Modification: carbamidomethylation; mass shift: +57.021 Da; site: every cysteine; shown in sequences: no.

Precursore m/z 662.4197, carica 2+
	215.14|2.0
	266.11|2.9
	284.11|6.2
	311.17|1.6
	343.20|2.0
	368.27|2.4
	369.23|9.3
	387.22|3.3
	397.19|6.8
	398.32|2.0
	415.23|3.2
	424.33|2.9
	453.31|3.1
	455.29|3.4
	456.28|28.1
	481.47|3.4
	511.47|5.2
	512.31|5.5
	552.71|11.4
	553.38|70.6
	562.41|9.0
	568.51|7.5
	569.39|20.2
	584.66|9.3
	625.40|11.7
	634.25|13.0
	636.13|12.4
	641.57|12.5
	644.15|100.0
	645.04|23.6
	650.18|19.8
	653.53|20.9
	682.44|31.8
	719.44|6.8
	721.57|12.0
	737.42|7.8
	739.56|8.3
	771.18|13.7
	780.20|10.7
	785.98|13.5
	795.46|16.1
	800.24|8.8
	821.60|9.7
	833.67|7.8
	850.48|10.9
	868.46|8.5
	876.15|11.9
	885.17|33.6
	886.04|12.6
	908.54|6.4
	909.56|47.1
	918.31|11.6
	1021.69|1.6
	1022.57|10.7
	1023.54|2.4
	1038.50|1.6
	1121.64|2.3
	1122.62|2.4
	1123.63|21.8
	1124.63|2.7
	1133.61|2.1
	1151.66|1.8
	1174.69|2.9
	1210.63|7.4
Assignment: ISTINILLSTLK[Label:13C(6)15N(2)]
Confidence: 99%
Modifications: a heavy SILAC label on K12 | Precursor error: -1.2 ppm | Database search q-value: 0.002 | Observed mass: 1322.825 Da
Peak assignments: y3 = 369.23, y4 = 456.28, y5 = 569.39, y6 = 682.44, y7 = 795.46, y8 = 909.56, y8++ = 455.29, y9 = 1022.57, y10 = 1123.63, y10++ = 562.41, y11 = 1210.63, b4 = 415.23, b8 = 868.46, y10-H2O++ = 553.38, b3-H2O = 284.11, b4-H2O = 397.19, b5-NH3 = 512.31, b6-NH3 = 625.40, b7-H2O = 737.42, b8-H2O = 850.48, b10-H2O = 1038.50, b11-H2O = 1151.66, a4 = 387.22, precursor-H2O++ = 653.53, y9 isotope = 1023.54, y10 isotope = 1124.63

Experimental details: Source species: Homo sapiens. SILAC-labelled 293T cells transfected with tagged constructs; streptavidin affinity purification; pooled samples on SDS-PAGE, in-gel trypsin digestion; nanoLC C18 reversed phase, Orbitrap Velos Pro, data-dependent Top20 CID. Sample details: strain: 293T; material: cell lysate; extract: streptavidin affinity purification. The proteins had been digested by trypsin. Spectrometer: LTQ Orbitrap Velos. Fragment tolerance: 0.5 m/z.